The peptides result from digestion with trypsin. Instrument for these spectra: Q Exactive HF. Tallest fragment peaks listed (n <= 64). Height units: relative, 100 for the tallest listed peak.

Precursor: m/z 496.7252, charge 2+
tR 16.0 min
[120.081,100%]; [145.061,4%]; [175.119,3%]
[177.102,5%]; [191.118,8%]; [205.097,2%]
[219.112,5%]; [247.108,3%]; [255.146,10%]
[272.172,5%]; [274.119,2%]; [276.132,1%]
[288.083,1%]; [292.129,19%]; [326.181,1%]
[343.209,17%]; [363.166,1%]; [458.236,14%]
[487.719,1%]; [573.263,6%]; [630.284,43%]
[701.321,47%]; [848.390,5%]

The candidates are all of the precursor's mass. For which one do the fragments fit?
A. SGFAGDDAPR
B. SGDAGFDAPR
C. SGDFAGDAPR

A - SGFAGDDAPR. The b and y ion matches total 11 for A, 6 for B and 6 for C.

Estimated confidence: 0.99
Annotation: 120.081 is immonium F | 145.061 is b2 | 175.119 is y1 | 177.102 is int GF-CO | 191.118 is int FA-CO | 205.097 is int GF | 219.112 is int FA | 255.146 is y2-NH3 | 272.172 is y2 | 274.119 is b3-H2O | 276.132 is int GFA | 288.083 is int GDD | 292.129 is b3 | 326.181 is y3-NH3 | 343.209 is y3 | 363.166 is b4 | 458.236 is y4 | 487.719 is prec-H2O++ | 573.263 is y5 | 630.284 is y6 | 701.321 is y7 | 848.390 is y8